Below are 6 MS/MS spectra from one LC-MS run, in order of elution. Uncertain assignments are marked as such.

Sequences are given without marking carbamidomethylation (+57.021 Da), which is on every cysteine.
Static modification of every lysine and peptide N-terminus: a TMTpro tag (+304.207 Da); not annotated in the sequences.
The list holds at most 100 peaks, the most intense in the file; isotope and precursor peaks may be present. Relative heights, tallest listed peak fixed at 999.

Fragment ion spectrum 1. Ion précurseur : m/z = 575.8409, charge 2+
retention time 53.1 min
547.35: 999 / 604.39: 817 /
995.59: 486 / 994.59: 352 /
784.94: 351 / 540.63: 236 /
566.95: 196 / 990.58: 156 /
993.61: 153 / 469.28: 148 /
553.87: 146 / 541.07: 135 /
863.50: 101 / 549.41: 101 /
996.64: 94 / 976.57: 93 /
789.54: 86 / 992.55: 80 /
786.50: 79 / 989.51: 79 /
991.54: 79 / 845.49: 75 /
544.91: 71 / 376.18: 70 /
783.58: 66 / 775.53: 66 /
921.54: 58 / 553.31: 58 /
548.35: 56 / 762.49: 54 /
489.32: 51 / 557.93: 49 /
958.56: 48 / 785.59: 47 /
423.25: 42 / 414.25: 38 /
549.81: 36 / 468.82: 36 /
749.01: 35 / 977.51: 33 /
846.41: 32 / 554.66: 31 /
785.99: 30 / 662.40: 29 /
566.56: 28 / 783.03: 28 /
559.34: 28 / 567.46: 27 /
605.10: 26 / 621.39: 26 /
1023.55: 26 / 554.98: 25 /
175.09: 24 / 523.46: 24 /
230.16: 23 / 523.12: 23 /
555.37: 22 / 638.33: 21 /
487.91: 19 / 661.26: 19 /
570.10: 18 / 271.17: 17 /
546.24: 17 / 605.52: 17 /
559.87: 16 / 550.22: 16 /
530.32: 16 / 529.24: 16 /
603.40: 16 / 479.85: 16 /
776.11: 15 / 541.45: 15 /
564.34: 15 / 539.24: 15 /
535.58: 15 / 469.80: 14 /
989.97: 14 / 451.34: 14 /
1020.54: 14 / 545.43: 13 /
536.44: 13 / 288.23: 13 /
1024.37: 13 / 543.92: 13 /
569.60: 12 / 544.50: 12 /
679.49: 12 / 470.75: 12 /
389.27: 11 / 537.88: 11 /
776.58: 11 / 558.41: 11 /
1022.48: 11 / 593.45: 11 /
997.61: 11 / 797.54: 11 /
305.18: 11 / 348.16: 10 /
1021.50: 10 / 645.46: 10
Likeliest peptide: ALDGTTIR
ID confidence: near certain, 99%
Bond coverage: 6 of 7 | Order taken from the database: G4-T5
Annotated peaks: y(1)+ 175.09 | b(1)+ 376.18 | b(2)+ 489.32 | y(5)+ 547.35 | y(5)+ isotope 548.35 | parent-H2O++ 566.95 | b(3)+ 604.39 | y(6)+ 662.40 | b(5)+ 762.49 | y(7)+ 775.53 | b(6)-H2O+ 845.49 | b(6)-H2O+ isotope 846.41 | b(6)+ 863.50 | b(7)-H2O+ 958.56 | b(7)+ 976.57 | b(7)+ isotope 977.51

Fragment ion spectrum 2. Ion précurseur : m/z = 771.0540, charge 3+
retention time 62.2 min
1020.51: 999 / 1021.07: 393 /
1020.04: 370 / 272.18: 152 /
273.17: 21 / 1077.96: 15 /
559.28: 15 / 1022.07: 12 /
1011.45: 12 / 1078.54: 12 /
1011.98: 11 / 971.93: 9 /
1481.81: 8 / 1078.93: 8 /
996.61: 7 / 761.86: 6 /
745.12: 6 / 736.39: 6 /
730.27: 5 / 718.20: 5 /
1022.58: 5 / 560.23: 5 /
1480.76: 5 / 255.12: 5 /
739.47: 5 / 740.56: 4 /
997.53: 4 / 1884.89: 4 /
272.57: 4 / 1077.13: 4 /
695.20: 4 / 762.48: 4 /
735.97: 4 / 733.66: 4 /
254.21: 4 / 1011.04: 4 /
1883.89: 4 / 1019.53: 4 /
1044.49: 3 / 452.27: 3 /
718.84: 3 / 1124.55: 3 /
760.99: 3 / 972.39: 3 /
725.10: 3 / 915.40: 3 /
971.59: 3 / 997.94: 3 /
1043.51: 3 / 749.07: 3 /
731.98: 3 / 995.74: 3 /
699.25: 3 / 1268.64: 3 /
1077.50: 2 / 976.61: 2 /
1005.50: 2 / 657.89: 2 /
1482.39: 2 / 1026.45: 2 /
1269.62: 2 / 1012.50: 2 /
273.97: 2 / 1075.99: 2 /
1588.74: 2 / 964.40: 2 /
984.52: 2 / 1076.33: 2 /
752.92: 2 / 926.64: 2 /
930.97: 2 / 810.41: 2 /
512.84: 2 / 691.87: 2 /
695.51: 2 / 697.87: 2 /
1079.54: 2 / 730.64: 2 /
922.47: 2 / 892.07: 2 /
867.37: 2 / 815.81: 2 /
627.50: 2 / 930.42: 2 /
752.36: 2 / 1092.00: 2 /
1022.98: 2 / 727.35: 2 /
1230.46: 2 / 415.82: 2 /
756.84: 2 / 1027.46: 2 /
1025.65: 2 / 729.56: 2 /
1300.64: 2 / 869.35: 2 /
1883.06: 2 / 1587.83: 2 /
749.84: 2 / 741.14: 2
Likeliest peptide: FSTVAGEQGSPDTWRDPR isolated at M+1
ID confidence: toss-up, 60%
Annotated peaks: y(2)+ 272.18 | b(16)++ 1020.04

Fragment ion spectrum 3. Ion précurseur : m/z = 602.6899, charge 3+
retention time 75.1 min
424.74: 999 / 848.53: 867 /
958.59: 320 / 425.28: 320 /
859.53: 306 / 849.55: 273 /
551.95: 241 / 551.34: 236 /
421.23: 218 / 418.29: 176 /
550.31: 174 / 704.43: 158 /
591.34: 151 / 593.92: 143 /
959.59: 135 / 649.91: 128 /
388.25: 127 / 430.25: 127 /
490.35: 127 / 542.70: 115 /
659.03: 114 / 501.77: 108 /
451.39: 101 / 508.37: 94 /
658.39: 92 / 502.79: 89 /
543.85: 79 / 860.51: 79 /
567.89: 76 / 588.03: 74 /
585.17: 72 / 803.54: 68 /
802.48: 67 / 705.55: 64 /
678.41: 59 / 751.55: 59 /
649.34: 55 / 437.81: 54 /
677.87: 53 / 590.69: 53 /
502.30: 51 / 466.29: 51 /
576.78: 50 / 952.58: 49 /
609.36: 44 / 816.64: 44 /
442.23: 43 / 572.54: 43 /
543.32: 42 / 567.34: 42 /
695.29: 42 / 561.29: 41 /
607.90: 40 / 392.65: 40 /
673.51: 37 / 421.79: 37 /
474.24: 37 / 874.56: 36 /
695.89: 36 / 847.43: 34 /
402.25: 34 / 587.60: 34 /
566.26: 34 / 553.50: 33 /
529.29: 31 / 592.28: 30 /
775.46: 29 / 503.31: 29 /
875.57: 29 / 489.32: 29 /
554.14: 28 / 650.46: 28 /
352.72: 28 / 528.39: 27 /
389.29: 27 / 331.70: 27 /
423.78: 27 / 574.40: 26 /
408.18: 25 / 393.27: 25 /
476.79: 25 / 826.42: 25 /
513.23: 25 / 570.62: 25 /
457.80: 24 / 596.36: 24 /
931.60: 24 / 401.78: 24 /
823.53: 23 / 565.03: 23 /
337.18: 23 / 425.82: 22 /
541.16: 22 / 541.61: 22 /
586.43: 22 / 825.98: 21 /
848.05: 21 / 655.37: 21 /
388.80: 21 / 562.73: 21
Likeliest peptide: LADTAVGAVVYPGIR
ID confidence: very likely, 90%
Bond coverage: 8 of 14 | Order taken from the database: D3-T4, A5-V6, V10-Y11, P12-R15
Annotated peaks: b(1)+ 418.29 | y(4)-NH3+ 425.28 | y(4)+ 442.23 | b(2)+ 489.32 | y(11)++ 551.34 | y(6)+ 704.43 | y(7)+ 803.54 | y(8)+ 874.56 | y(9)+ 931.60

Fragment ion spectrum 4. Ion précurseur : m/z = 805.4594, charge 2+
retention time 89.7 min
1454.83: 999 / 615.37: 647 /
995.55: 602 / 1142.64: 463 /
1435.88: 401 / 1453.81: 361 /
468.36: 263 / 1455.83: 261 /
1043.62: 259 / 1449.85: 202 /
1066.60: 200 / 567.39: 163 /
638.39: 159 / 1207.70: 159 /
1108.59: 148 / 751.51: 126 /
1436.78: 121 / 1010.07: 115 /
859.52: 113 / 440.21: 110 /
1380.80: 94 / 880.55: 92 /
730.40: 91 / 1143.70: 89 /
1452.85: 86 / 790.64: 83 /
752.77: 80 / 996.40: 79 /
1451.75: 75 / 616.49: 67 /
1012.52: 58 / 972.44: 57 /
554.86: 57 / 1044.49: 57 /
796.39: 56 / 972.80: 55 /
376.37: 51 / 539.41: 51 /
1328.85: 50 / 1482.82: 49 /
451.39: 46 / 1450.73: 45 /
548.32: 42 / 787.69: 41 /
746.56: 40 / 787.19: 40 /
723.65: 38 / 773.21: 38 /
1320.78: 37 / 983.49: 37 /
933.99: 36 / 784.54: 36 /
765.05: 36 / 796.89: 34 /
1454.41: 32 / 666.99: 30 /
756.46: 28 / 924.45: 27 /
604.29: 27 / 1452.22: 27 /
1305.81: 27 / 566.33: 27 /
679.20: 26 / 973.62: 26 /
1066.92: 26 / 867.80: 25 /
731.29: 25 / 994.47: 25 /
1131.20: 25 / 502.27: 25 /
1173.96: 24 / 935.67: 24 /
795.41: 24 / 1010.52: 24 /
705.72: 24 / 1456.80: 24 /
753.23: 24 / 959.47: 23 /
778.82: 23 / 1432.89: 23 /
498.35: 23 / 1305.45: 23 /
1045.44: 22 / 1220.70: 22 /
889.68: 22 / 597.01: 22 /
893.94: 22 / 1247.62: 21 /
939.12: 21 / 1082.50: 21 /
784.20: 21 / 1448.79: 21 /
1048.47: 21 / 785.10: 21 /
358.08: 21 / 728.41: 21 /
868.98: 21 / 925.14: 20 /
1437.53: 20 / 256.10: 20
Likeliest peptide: YVAIEDIVIDR
ID confidence: near certain, 99%
Bond coverage: 10 of 10 | Order taken from the database: none
Annotated peaks: a(1)+ 440.21 | b(1)+ 468.36 | y(4)+ 502.27 | a(2)+ 539.41 | b(2)+ 567.39 | y(5)+ 615.37 | y(5)+ isotope 616.49 | b(3)+ 638.39 | y(6)+ 730.40 | y(6)+ isotope 731.29 | b(4)+ 751.51 | y(7)+ 859.52 | b(5)+ 880.55 | b(6)+ 995.55 | b(6)+ isotope 996.40 | y(9)+ 1043.62 | y(9)+ isotope 1044.49 | b(7)+ 1108.59 | y(10)+ 1142.64 | y(10)+ isotope 1143.70 | b(8)+ 1207.70 | b(9)+ 1320.78 | b(10)+ 1435.88 | b(10)+ isotope 1436.78

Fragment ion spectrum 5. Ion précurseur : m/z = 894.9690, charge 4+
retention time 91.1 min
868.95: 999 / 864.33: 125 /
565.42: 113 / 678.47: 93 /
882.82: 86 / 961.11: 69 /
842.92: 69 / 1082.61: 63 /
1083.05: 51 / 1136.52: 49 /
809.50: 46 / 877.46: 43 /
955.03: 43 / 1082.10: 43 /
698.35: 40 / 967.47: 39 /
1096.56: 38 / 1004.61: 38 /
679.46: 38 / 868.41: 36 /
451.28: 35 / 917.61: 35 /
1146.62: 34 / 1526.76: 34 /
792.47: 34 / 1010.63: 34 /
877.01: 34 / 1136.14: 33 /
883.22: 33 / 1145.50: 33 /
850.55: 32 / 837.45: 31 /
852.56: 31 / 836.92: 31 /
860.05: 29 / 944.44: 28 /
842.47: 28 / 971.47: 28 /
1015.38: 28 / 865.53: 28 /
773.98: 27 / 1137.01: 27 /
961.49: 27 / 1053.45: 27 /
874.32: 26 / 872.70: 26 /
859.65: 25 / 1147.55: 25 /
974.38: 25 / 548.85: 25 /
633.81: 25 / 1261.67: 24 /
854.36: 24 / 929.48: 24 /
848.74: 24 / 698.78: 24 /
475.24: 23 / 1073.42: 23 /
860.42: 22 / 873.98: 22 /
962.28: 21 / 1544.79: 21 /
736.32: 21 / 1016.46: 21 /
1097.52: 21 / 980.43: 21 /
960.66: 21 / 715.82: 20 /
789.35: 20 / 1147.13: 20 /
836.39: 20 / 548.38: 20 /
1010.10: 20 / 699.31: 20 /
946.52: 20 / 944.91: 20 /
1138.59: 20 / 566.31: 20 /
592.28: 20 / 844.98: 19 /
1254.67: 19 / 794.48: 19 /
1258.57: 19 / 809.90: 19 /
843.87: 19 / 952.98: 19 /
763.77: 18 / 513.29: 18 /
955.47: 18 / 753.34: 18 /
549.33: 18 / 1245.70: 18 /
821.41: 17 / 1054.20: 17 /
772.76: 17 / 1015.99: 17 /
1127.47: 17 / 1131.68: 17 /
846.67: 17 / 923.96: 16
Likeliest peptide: YADVTLESTEGSN[+0.9840]DTAAQIGQVETLINK
ID confidence: toss-up, 55%
Could also be: YADVTLESTEGSNDTAAQIGQVETLINK isolated at M+1 [long shot, 35%]
Either deamidation, or the instrument picked a heavier isotope.
Annotated peaks for the leading candidate: y(1)+ 451.28 | y(2)+ 565.42 | y(2)+ isotope 566.31 | y(3)+ 678.47 | y(3)+ isotope 679.46 | b(5)-H2O+ 836.39 | b(5)+ 854.36 | b(6)+ 967.47 | b(16)++ 980.43 | y(6)-NH3+ 1004.61 | y(16)++ 1010.63 | y(18)++ 1082.61 | b(7)+ 1096.56 | b(7)+ isotope 1097.52 | b(19)++ 1136.52 | y(19)++ 1147.13

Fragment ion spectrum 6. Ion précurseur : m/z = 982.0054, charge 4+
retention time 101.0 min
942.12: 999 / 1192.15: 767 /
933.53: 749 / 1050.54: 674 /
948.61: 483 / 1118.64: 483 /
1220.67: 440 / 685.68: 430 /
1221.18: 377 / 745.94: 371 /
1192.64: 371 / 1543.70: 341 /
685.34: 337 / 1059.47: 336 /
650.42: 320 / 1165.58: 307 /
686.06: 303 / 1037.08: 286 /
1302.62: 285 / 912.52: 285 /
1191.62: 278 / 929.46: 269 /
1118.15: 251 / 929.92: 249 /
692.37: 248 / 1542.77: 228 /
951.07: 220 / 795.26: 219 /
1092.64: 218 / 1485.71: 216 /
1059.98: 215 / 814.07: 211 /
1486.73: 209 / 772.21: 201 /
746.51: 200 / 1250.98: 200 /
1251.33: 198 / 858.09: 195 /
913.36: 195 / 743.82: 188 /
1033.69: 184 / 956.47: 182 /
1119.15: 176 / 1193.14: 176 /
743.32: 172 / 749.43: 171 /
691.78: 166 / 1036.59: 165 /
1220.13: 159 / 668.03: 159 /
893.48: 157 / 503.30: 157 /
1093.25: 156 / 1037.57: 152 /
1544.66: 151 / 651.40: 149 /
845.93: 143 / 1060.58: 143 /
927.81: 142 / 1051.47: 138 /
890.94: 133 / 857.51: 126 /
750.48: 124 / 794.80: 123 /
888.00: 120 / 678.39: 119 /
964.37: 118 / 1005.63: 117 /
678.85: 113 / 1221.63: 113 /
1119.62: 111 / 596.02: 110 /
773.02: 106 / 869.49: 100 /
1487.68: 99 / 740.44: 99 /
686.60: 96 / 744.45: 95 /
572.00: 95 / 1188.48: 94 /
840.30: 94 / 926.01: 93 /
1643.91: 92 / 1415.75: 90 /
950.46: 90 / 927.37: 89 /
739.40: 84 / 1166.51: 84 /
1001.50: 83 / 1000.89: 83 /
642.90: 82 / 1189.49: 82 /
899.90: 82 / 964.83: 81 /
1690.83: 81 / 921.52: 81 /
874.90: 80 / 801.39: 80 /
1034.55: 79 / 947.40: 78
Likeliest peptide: KAEAYLASTGIADTAYFGPEAEFYVFDNVR isolated at M+1
ID confidence: very likely, 95%
Bond coverage: 14 of 29 | Order taken from the database: K1-L6, S8-T9, G10-I11, A12-A15, P19-A21, D27-R30
Annotated peaks: y(4)+ 503.30 | b(6)++ 642.90 | y(5)+ 650.42 | y(5)+ isotope 651.40 | b(7)++ 678.39 | y(6)+ 749.43 | b(11)++ 857.51 | y(7)+ 912.52 | y(7)+ isotope 913.36 | b(15)++ 1036.59 | y(8)+ 1059.47 | b(16)++ 1118.15 | y(9)+ 1188.48 | y(9)+ isotope 1189.49 | b(18)++ 1220.13 | y(12)+ 1485.71 | y(12)+ isotope 1486.73 | y(13)+ 1542.77 | b(9)+ 1543.70 | b(9)+ isotope 1544.66

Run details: The sample under study is from Streptomyces formicae. Sample details: material: whole-cell biomass; medium: SFM agar; time: 5 days growth. The protease used was trypsin. Fragmentation: CID; instrument: Orbitrap Eclipse. Fragment tolerance: 0.5 m/z.